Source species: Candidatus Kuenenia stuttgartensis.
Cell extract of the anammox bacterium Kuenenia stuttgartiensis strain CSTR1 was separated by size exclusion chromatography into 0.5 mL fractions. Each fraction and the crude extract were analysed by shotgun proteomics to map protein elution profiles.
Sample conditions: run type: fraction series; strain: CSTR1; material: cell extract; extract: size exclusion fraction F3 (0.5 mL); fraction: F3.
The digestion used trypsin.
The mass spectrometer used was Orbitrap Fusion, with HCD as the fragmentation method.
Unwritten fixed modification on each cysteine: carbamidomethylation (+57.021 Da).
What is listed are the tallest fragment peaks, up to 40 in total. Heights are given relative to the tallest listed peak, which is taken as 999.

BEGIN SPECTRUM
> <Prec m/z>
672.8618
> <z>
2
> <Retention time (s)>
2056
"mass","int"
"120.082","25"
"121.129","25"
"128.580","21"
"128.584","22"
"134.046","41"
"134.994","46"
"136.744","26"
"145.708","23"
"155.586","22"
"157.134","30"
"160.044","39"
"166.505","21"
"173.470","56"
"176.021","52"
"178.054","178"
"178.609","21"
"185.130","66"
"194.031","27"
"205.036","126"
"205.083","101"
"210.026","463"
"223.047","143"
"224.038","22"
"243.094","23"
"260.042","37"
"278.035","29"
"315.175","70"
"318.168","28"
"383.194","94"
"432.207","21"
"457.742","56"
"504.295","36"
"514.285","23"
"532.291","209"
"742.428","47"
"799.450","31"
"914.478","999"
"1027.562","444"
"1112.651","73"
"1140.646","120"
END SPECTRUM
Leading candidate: RDIFPLGDILAD
Estimated confidence: 99%
Alternative assignments: none
Molecular formula: C61H97N15O19
Theoretical neutral mass: 1343.7085 Da
Bonds covered: 7 of 11
Taxon: Kuenenia stuttgartiensis
Precursor neutral mass: 1343.709 Da
Peptide ends: one end was not made by the enzyme
Peak identities: {"F immonium": 120.082, "y1": 134.046, "int. LA-CO": 157.134, "int. LA": 185.130, "y2": 205.083, "y3": 318.168, "int. PLGD": 383.194, "b8²⁺": 457.742, "a4": 504.295, "b9²⁺": 514.285, "b4": 532.291, "b6": 742.428, "b7": 799.450, "b8": 914.478, "b9": 1027.562, "a10": 1112.651, "b10": 1140.646}